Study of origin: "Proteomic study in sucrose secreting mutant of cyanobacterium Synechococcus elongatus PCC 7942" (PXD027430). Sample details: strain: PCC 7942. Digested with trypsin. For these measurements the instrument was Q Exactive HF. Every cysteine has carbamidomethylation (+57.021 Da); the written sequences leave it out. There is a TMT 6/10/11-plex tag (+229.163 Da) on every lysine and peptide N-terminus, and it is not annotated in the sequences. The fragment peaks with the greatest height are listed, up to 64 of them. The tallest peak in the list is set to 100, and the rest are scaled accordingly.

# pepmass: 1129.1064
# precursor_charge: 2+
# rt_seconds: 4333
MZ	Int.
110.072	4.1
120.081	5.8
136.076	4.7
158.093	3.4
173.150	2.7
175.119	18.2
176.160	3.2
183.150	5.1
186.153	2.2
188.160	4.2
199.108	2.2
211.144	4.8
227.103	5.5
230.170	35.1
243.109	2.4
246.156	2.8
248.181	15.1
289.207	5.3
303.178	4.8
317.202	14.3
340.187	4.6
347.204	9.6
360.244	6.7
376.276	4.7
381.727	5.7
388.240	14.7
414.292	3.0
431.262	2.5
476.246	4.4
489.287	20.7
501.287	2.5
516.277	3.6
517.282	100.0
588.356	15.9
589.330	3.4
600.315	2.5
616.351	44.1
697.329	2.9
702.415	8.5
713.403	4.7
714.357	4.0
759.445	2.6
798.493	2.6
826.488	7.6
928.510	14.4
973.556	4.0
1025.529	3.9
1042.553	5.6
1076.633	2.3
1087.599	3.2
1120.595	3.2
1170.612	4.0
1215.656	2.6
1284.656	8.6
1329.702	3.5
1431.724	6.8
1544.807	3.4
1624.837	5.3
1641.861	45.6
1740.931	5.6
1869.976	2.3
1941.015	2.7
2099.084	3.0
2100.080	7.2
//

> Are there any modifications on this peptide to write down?
No, none.

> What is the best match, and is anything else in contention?
SAEVPLFNQNPELIETAR (0.99)

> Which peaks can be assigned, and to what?
120.081 = F immonium, 158.093 = y1-NH3, 175.119 = y1, 183.150 = PL-CO internal, 199.108 = PE-CO internal, 211.144 = PL internal, 227.103 = PE internal, 230.170 = cleaved tag, 243.109 = NQ internal, 246.156 = y2, 289.207 = a1, 317.202 = b1, 340.187 = PEL internal, 347.204 = y3, 360.244 = a2, 388.240 = b2, 476.246 = y4, 489.287 = a3, 517.282 = b3, 588.356 = a4, 589.330 = y5, 600.315 = PLFNQ internal, 616.351 = b4, 702.415 = y6, 713.403 = b5, 714.357 = PLFNQN internal, 798.493 = a6, 826.488 = b6, 928.510 = y8, 973.556 = b7, 1025.529 = y9-NH3, 1042.553 = y9, 1087.599 = b8, 1120.595 = p-NH3++, 1170.612 = y10, 1215.656 = b9, 1284.656 = y11, 1329.702 = b10, 1431.724 = y12, 1544.807 = y13, 1624.837 = y14-NH3, 1641.861 = y14, 1740.931 = y15, 1869.976 = y16, 1941.015 = y17